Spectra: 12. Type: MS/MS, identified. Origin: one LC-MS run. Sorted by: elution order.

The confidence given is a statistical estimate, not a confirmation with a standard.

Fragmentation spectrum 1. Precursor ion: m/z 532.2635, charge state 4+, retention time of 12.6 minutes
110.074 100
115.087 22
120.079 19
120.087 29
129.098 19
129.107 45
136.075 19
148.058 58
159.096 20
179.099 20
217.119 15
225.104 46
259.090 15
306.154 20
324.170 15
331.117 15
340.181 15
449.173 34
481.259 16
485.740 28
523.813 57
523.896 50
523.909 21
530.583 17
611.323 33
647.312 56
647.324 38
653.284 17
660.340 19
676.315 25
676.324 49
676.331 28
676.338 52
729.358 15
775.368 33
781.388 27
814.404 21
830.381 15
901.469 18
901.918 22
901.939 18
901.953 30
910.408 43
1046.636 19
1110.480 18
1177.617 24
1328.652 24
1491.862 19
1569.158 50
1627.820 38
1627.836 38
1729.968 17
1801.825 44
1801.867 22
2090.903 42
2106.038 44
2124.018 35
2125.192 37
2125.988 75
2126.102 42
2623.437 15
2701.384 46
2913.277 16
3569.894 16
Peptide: VSHFFRELAEEKREGYE, 99%
PTMs: none
Mass error: +1.0 ppm
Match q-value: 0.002
Fragment ions: 110.074 imm H, 120.079 imm F, 136.075 imm Y, 148.058 y1, 306.154 b3-H2O, 324.170 b3, 485.740 y15++++, 647.312 y15+++, 653.284 y5, 660.340 b16+++, 676.324 y16+++, 781.388 y6, 901.939 y14++, 910.408 y7, 1110.480 y9, 1328.652 b11-NH3

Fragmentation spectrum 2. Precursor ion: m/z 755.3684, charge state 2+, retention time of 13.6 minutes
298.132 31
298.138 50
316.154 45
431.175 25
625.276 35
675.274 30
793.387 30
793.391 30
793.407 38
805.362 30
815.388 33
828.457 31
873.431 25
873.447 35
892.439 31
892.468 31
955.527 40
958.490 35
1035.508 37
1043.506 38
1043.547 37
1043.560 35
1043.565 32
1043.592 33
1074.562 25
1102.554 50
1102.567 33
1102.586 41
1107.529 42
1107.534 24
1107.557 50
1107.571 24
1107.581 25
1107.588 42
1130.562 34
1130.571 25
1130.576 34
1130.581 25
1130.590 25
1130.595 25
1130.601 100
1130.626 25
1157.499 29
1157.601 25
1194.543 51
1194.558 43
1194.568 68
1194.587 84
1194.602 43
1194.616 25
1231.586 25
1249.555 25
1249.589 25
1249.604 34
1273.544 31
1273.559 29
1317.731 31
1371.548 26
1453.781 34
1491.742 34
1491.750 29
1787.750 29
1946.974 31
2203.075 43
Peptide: DSLSSQVRTQM[+15.9949]EL, 99%
PTMs: oxidation on M11
Mass error: +5.4 ppm
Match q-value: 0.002
Fragment ions: 298.138 b3-H2O, 316.154 b3, 793.387 y6, 828.457 y7-CH4SO, 873.447 b8, 892.468 y7, 1043.547 y9-CH4SO, 1074.562 a10, 1102.554 b10, 1107.557 y9, 1130.590 y10-CH4SO, 1194.587 y10, 1231.586 b11-H2O, 1249.589 b11

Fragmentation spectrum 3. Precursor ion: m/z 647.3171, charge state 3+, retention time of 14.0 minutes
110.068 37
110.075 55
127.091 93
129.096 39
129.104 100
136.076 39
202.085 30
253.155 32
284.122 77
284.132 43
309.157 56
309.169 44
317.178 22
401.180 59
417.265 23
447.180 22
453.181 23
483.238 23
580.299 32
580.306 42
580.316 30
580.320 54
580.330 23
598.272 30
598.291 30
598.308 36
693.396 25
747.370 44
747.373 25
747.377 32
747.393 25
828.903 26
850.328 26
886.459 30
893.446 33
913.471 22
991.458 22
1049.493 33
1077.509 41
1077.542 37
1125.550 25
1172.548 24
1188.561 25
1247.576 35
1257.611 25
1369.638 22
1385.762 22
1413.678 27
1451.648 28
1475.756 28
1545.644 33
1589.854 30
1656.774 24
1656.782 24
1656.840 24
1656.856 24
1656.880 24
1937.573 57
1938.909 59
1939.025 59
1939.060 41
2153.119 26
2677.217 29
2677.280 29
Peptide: GPEYWDRNTQIYKAQA, 90%
PTMs: none
Mass error: +3.6 ppm
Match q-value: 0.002
Fragment ions: 127.091 a2, 136.076 imm Y, 284.122 b3, 447.180 b4, 580.306 y5, 693.396 y6, 747.377 y12++, 828.903 y13++, 893.446 y14++, 1247.576 b10, 1475.756 y12-H2O, 1656.840 y13

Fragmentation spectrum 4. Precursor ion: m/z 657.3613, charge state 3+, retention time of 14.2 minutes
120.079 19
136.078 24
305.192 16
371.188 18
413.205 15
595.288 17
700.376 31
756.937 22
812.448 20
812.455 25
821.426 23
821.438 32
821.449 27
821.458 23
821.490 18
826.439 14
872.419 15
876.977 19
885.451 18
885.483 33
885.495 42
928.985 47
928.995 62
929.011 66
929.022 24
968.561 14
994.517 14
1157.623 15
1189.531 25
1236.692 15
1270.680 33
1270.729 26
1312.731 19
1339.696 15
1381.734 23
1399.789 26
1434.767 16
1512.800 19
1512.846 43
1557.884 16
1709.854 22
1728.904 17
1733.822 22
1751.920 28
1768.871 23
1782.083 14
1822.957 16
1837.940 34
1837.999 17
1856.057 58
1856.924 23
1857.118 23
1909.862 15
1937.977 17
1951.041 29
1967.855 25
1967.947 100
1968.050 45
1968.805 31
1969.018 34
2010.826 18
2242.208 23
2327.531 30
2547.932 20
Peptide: ISQELEELRAEQQRLK, 90%
PTMs: none
Mass error: +1.4 ppm
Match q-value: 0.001
Fragment ions: 371.188 int(QEL), 700.376 b6, 756.937 y12++, 812.448 y13-H2O++, 821.449 y13++, 876.977 y14-NH3++, 885.483 y14++, 928.995 y15++, 1270.729 y10, 1381.734 y11-H2O, 1399.789 y11, 1512.846 y12, 1751.920 y14-H2O, 1856.924 y15

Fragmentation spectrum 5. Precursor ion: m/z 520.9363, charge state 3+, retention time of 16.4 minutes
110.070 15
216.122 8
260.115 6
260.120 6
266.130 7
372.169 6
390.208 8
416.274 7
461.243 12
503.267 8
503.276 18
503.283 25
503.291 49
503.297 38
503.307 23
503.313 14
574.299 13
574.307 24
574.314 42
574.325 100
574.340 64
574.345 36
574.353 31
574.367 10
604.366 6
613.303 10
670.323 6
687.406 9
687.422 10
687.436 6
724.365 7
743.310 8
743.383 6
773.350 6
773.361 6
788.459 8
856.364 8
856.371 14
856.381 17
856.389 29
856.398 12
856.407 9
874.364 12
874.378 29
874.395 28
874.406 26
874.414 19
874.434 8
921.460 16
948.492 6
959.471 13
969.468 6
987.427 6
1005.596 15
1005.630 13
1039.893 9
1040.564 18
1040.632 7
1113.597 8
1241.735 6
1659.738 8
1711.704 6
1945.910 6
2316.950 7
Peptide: LSFHQGCTIASQRL, 99%
PTMs: none
Mass error: -0.5 ppm
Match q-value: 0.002
Fragment ions: 110.070 imm H, 372.169 int(SFH), 416.274 y3, 503.291 y4, 574.325 y5, 613.303 b5, 670.323 b6, 687.422 y6, 724.365 y13++, 773.350 b7, 788.459 y7, 856.381 b8-H2O, 874.395 b8, 874.434 y8-NH3, 948.492 y9, 969.468 b9-H2O

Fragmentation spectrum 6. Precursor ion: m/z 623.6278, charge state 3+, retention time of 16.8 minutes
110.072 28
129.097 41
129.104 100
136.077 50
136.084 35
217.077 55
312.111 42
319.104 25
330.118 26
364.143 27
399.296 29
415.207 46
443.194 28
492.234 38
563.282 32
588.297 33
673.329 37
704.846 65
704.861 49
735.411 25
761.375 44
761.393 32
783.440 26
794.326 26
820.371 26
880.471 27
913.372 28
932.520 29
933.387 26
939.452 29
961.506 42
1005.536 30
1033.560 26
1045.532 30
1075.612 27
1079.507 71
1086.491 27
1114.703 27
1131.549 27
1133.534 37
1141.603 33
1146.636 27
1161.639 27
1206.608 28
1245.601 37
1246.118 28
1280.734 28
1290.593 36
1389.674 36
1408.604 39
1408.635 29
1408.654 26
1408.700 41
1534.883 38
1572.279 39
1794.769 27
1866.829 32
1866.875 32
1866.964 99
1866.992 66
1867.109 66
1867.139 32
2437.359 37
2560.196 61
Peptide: ESMLSEIKMEQAKTED, 99%
PTMs: none
Mass error: +3.9 ppm
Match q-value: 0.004
Fragment ions: 217.077 b2, 330.118 b3-H2O, 364.143 y3, 443.194 b4-H2O, 492.234 y4, 563.282 y5, 588.297 y10-NH3++, 673.329 y6-H2O, 704.846 y12++, 761.375 y13++, 820.371 y7, 933.387 y8-H2O, 1079.507 y9, 1408.654 y12

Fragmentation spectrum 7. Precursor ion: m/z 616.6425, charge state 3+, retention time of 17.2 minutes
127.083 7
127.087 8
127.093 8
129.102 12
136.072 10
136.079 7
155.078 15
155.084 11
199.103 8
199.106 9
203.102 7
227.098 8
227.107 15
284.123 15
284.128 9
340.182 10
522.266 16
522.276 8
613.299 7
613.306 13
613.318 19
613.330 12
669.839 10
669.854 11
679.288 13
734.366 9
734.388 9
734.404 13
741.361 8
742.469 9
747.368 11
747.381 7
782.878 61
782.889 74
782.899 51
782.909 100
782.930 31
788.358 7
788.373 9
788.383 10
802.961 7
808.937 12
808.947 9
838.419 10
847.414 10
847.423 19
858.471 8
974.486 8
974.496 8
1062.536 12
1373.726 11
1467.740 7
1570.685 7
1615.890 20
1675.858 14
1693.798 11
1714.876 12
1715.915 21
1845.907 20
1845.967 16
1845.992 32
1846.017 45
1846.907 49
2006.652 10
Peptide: GPEPELYASVCAQTRRA, 90%
PTMs: none
Mass error: +3.3 ppm
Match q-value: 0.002
Fragment ions: 127.087 a2, 155.084 b2, 284.123 b3, 340.182 int(PEL), 522.266 y14+++, 613.306 y11++, 613.330 y5-H2O, 669.854 y12++, 734.366 y13++, 782.899 y14++, 788.383 y7-NH3, 838.419 y15-H2O++, 847.423 y15++, 974.486 y9-NH3, 1062.536 y10, 1467.740 y13, 1675.858 y15-H2O, 1693.798 y15

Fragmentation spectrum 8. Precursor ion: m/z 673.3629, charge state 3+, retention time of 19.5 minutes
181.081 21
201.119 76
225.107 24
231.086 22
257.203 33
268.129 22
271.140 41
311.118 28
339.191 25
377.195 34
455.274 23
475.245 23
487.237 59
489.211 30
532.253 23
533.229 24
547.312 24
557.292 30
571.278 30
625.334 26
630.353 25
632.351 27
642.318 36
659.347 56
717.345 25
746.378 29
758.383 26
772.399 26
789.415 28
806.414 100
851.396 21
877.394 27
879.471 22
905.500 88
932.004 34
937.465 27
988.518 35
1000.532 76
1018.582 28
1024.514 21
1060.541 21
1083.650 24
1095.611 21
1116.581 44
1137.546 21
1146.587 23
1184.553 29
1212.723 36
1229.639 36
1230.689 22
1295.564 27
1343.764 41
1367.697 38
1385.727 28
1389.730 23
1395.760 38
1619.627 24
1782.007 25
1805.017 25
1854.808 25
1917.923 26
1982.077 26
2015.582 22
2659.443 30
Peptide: DILKYHTEIVFARTSPQ, 90%
PTMs: none
Mass error: +1.8 ppm
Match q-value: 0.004
Fragment ions: 201.119 a2, 377.195 b6-NH3++, 557.292 b9++, 571.278 y5-NH3, 642.318 y6-NH3, 659.347 y6, 789.415 y7-NH3, 806.414 y7, 879.471 b15-NH3++, 905.500 y8, 1000.532 b8, 1018.582 y9, 1095.611 b9-H2O, 1230.689 y11-H2O, 1367.697 y12-H2O, 1385.727 y12

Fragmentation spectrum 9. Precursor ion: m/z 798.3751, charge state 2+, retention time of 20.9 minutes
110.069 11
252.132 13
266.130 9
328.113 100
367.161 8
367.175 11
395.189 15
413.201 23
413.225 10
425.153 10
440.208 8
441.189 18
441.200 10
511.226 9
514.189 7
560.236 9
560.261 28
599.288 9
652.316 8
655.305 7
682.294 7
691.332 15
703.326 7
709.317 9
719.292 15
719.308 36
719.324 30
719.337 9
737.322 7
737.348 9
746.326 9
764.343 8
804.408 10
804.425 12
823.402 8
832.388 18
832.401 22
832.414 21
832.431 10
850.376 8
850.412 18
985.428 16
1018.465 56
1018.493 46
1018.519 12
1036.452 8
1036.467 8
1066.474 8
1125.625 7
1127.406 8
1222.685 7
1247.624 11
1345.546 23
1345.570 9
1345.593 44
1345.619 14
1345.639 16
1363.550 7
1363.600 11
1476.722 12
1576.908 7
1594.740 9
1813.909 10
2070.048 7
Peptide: EPASSGAHIWPDDIT, 90%
PTMs: none
Mass error: +5.8 ppm
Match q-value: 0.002
Fragment ions: 110.069 imm H, 266.130 int(GAH), 328.113 int(PDD), 367.161 b4-H2O, 441.200 int(PDDI), 511.226 b6-H2O, 514.189 int(WPDD), 560.261 y5, 682.294 b13++, 719.308 b8-H2O, 737.322 b8, 746.326 y6, 832.401 b9-H2O, 850.412 b9, 1018.465 b10-H2O, 1036.467 b10, 1345.570 b13-H2O, 1363.600 b13, 1476.722 b14

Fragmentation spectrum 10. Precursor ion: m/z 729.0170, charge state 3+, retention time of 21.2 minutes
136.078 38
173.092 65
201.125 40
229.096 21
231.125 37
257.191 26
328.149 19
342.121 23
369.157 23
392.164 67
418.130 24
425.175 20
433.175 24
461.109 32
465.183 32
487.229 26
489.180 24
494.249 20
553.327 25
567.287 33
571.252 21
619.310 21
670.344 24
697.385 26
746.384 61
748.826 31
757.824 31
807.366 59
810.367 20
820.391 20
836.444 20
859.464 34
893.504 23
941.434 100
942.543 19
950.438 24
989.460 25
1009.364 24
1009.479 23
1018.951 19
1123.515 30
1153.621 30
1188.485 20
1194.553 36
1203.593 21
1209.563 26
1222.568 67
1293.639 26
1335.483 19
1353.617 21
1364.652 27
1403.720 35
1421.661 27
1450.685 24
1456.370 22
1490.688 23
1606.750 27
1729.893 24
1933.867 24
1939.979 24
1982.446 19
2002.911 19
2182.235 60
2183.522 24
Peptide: MPYPDETNLHTTNVAQSIGP, 90%
PTMs: none
Mass error: +6.1 ppm
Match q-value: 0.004
Fragment ions: 136.078 imm Y, 173.092 y2, 229.096 b2, 392.164 b3, 619.310 y12++, 748.826 b13-H2O++, 757.824 b13++, 807.366 b14++, 941.434 b17-H2O++, 950.438 b17++, 1018.951 y19-NH3++, 1939.979 y18-NH3

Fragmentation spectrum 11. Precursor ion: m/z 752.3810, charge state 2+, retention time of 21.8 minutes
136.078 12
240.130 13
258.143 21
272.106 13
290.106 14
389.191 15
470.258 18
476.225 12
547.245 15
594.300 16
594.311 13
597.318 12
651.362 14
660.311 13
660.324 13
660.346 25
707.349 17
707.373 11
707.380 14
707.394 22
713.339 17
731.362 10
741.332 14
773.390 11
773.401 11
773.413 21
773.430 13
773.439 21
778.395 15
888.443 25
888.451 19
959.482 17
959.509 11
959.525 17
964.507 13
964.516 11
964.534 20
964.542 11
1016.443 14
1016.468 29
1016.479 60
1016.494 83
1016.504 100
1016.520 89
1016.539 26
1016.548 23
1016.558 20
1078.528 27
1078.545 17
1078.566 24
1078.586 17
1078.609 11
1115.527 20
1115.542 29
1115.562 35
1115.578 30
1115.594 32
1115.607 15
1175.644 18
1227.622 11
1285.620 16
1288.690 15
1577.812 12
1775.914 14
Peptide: VGTMVGADILAGRED, 99%
PTMs: none
Mass error: +5.0 ppm
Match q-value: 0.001
Fragment ions: 240.130 b3-H2O, 258.143 b3, 389.191 b4, 470.258 b5-H2O, 476.225 y4, 547.245 y5, 660.324 y6, 713.339 b8-H2O, 731.362 b8, 773.413 y7, 888.443 y8, 959.482 y9, 1016.504 y10, 1115.562 y11

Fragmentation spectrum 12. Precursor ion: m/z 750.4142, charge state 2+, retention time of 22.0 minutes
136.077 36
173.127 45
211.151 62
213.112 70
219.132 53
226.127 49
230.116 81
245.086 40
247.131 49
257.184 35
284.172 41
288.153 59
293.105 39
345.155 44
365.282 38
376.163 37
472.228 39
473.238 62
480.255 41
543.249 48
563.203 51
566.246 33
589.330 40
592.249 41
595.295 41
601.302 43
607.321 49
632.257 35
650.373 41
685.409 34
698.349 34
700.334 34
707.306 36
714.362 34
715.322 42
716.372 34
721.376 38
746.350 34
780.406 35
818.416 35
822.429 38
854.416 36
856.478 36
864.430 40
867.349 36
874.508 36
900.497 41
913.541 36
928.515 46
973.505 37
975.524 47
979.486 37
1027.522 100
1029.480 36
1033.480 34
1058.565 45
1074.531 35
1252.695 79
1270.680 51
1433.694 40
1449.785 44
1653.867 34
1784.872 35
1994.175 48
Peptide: LPVSEGVFVVKDPN, 90%
PTMs: none
Mass error: +7.1 ppm
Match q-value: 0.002
Fragment ions: 211.151 b2, 230.116 y2, 473.238 y4, 818.416 y7, 900.497 y8-NH3, 928.515 b9, 1252.695 b12-H2O, 1270.680 b12

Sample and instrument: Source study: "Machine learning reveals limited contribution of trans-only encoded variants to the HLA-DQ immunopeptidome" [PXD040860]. The sample derives from Homo sapiens. Experimental condition: run type: fraction series; strain: IHW09013; material: HLA-homozygous B lymphoblastoid cells; medium: RPMI with 15% fetal bovine serum and sodium pyruvate; extract: HLA-DQ-bound peptides (SPVL3 antibody affinity eluate); fraction: RP-HPLC fraction 21. Sample preparation did not include digestion with a protease. Acquisition instrument: TripleTOF 5600.